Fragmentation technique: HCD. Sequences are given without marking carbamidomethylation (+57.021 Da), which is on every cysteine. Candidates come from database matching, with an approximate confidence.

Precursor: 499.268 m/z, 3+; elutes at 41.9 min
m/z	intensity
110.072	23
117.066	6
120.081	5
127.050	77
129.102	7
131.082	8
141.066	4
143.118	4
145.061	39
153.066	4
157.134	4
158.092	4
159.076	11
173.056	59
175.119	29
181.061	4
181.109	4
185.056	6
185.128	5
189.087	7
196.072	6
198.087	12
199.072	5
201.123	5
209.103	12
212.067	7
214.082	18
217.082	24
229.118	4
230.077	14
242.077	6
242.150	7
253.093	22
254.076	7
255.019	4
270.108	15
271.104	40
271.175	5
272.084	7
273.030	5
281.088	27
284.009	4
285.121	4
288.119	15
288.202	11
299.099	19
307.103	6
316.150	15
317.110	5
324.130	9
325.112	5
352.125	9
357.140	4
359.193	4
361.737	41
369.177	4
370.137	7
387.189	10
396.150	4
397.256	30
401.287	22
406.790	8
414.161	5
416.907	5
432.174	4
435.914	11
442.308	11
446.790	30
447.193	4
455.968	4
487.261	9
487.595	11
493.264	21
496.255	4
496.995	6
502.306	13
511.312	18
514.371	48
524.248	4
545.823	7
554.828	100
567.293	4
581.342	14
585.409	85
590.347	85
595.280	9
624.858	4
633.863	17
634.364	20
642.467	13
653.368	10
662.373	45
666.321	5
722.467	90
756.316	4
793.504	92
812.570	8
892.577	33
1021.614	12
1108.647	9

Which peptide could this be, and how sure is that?
GDGSASEVAHALLLR
Confidence: confident

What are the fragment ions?
110.072 = imm(H); 131.082 = internal SA-CO; 141.066 = internal SA-H2O; 145.061 = a2; 157.134 = internal AL-CO; 158.092 = y1-NH3; 159.076 = internal SA; 173.056 = b2; 175.119 = y1; 181.109 = internal AH-CO; 185.128 = internal AL; 189.087 = internal SE-CO; 199.072 = internal SE-H2O; 201.123 = internal EV-CO; 209.103 = internal AH; 212.067 = b3-H2O; 217.082 = internal SE; 229.118 = internal EV; 230.077 = b3; 270.108 = internal ASE-H2O; 271.175 = y2-NH3; 288.119 = internal ASE; 288.202 = y2; 299.099 = b4-H2O; 316.150 = internal SEV; 317.110 = b4; 361.737 = y6^2; 370.137 = b5-H2O; 387.189 = internal ASEV; 397.256 = y7^2; 401.287 = y3; 446.790 = y8^2; 447.193 = b10-H2O^2; 493.264 = p-H2O^3; 502.306 = y9-H2O^2; 511.312 = y9^2; 514.371 = y4; 545.823 = y10-H2O^2; 554.828 = y10^2; 581.342 = y11-H2O^2; 585.409 = y5; 590.347 = y11^2; 624.858 = y12-H2O^2; 633.863 = y12^2; 634.364 = y12^2 13C; 653.368 = y13-H2O^2; 662.373 = y13^2; 722.467 = y6; 756.316 = b9-H2O; 793.504 = y7; 892.577 = y8; 1021.614 = y9; 1108.647 = y10